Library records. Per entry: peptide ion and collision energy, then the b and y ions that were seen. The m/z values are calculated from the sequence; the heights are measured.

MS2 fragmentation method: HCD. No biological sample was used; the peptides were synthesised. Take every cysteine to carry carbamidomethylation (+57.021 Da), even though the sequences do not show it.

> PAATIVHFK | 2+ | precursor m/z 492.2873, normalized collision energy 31
    pico m/z 147.113, int. 96 = y1
    pico m/z 169.097, int. 100 = b2
    pico m/z 240.134, int. 45 = b3
    pico m/z 294.181, int. 33 = y2
    pico m/z 345.700, int. 16 = b7²⁺
    pico m/z 431.240, int. 31 = y3
    pico m/z 530.309, int. 24 = y4
    pico m/z 553.334, int. 12 = b6
    pico m/z 643.393, int. 13 = y5
    pico m/z 744.440, int. 39 = y6
    pico m/z 815.477, int. 85 = y7
    pico m/z 886.515, int. 83 = y8

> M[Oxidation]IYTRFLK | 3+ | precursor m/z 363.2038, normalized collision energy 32
    pico m/z 147.113, int. 100 = y1
    pico m/z 204.136, int. 7 = y3²⁺
    pico m/z 260.197, int. 20 = y2
    pico m/z 261.127, int. 4 = b2
    pico m/z 282.187, int. 8 = y4²⁺
    pico m/z 332.711, int. 51 = y5²⁺
    pico m/z 407.265, int. 11 = y3
    pico m/z 414.242, int. 67 = y6²⁺
    pico m/z 563.366, int. 16 = y4
    pico m/z 664.414, int. 61 = y5
    pico m/z 827.477, int. 26 = y6

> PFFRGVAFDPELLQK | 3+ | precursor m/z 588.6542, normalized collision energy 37
    pico m/z 147.113, int. 45 = y1
    pico m/z 245.128, int. 24 = b2
    pico m/z 275.171, int. 32 = y2
    pico m/z 352.698, int. 23 = b6²⁺
    pico m/z 364.221, int. 39 = y6²⁺
    pico m/z 388.216, int. 17 = b7²⁺
    pico m/z 388.255, int. 29 = y3
    pico m/z 461.750, int. 5 = b8²⁺
    pico m/z 501.340, int. 42 = y4
    pico m/z 519.264, int. 42 = b9²⁺
    pico m/z 548.298, int. 12 = b4
    pico m/z 605.319, int. 11 = b5
    pico m/z 630.382, int. 29 = y5
    pico m/z 632.311, int. 7 = b11²⁺
    pico m/z 704.388, int. 28 = b6
    pico m/z 727.435, int. 100 = y6
    pico m/z 760.417, int. 8 = y13²⁺
    pico m/z 775.425, int. 72 = b7
    pico m/z 833.951, int. 6 = y14²⁺
    pico m/z 842.462, int. 11 = y7
    pico m/z 922.493, int. 16 = b8
    pico m/z 1037.520, int. 90 = b9
    pico m/z 1263.616, int. 19 = b11